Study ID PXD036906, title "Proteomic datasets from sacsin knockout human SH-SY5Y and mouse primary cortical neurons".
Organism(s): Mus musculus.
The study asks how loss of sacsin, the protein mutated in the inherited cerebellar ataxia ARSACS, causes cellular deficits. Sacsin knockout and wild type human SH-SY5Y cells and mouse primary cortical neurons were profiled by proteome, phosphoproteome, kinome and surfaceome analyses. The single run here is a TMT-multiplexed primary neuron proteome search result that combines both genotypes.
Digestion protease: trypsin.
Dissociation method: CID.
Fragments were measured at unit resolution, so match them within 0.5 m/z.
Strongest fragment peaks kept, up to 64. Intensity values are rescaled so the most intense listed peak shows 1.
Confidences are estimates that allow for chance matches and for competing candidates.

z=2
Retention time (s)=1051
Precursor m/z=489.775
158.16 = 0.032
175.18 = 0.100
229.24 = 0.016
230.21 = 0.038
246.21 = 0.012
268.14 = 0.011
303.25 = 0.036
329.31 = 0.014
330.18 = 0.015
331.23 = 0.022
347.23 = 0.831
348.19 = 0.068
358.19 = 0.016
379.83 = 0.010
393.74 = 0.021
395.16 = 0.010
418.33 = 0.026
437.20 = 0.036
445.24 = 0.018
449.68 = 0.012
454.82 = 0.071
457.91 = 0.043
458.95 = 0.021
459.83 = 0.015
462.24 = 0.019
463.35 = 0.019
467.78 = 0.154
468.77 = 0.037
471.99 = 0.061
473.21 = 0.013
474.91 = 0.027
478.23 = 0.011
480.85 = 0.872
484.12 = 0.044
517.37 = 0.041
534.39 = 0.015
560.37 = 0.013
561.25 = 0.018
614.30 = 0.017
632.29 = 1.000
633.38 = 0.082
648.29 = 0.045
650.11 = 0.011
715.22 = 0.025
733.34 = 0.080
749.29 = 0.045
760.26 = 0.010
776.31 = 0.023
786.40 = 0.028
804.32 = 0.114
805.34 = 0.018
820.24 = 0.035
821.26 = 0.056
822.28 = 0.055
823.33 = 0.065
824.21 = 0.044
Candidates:
1) (+229.16)-TSVDTAR	0.99
Molecular formula: C37[13C]4H72N11[15N]O15
Source protein: Lon protease homolog 2, peroxisomal (Lonp2, Q9DBN5)
Residues: 31-37
Species: Mus musculus
Neutral mass: 977.535 Da
Peak identities: b(4) = 632.29, prec-H2O++ = 480.85, y(3) = 347.23, b(6) = 804.32, y(1) = 175.18, b(4) iso1 = 633.38, b(5) = 733.34, y(6) = 648.29, b(3) = 517.37, a(1) = 303.25, y(1)-NH3 = 158.16, b(6)-H2O = 786.40, b(2) = 418.33, b(5)-H2O = 715.22, b(1) = 331.23, b(6) iso1 = 805.34